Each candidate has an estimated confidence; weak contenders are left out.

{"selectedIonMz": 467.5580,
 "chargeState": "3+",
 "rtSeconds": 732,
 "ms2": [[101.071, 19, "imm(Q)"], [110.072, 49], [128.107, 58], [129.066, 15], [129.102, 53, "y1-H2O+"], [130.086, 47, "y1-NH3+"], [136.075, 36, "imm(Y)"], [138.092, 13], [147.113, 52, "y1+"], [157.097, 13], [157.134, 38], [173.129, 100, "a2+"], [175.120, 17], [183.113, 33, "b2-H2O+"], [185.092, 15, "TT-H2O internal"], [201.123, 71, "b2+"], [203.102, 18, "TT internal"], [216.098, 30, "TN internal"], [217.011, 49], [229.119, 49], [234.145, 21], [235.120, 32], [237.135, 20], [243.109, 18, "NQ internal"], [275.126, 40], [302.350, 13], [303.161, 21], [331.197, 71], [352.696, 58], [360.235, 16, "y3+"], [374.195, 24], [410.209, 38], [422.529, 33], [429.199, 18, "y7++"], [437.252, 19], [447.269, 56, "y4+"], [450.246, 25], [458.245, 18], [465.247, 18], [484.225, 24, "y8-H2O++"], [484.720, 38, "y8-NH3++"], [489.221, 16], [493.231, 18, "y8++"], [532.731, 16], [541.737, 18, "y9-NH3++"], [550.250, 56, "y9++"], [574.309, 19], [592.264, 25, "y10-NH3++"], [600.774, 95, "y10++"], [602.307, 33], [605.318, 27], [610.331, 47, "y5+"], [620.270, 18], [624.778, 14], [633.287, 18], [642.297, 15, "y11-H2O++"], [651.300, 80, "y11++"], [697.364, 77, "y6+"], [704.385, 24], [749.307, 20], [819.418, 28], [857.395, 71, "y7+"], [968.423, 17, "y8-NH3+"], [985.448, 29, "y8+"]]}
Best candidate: VTTNQC[Carbamidomethyl]SYSGRK, 99%
Theoretical neutral mass: 1399.6514 Da
Explained intensity: 55%
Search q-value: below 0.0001
Measured neutral mass: 1399.652 Da
Stretches of unproven order: G10-R11

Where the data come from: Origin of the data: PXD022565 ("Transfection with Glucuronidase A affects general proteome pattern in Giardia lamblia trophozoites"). The sample was prepared from Giardia duodenalis assemblage B. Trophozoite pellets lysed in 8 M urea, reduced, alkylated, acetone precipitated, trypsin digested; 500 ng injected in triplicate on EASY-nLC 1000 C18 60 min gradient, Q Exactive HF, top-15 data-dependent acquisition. Sample conditions: strain: WBC6; material: trophozoites; genotype: wild type (untransfected); medium: modified TYI-S-33. The protease used was trypsin. Which instrument and fragmentation? Q Exactive HF and HCD.